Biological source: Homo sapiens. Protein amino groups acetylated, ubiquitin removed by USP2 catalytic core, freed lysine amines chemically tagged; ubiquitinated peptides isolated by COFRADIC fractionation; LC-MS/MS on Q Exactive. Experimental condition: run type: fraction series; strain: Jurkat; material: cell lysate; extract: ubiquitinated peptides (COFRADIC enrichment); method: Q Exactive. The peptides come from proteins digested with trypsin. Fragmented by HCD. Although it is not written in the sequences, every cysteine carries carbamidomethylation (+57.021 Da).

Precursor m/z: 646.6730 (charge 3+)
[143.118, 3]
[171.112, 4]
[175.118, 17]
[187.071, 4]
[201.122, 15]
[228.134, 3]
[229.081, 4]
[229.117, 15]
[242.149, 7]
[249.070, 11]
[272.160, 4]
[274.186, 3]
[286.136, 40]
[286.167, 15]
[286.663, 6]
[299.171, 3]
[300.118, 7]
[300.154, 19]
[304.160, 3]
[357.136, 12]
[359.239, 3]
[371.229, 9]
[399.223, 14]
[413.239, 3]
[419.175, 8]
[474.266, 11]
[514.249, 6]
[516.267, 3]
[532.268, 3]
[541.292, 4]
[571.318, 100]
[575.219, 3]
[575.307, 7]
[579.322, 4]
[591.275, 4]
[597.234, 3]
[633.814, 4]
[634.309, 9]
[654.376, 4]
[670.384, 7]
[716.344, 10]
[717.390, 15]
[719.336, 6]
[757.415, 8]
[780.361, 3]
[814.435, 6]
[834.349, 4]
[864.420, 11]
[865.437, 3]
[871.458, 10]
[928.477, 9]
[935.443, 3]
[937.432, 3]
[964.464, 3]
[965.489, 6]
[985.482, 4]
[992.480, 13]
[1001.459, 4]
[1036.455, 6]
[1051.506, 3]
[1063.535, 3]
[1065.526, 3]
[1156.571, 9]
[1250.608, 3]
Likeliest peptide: GEIIAK(+42.01)QGGGGGGGSVPGIER
ID confidence: possible, 50%
Other contenders: (+42.01)-GEIIAKQGGGGGGGSVPGIER [possible, 50%]
The doubt is over which residue is modified.
Fragment assignments for the leading candidate:
y5	571.318
b3	300.154
y1	175.118
y5^2	286.167
y4	474.266
y9	871.458
y14	1156.571
y10	928.477
y15-NH3^2	634.309
y7	757.415
y6	670.384
int AK(+42.01)	242.149
y8	814.435
a3	272.160
b6	654.376
b2	187.071
y15-H2O^2	633.814
int GI	171.112
b4	413.239
y2	304.160
immonium K(ac)	143.118
int K(+42.01)Q	299.171
b15-H2O	1250.608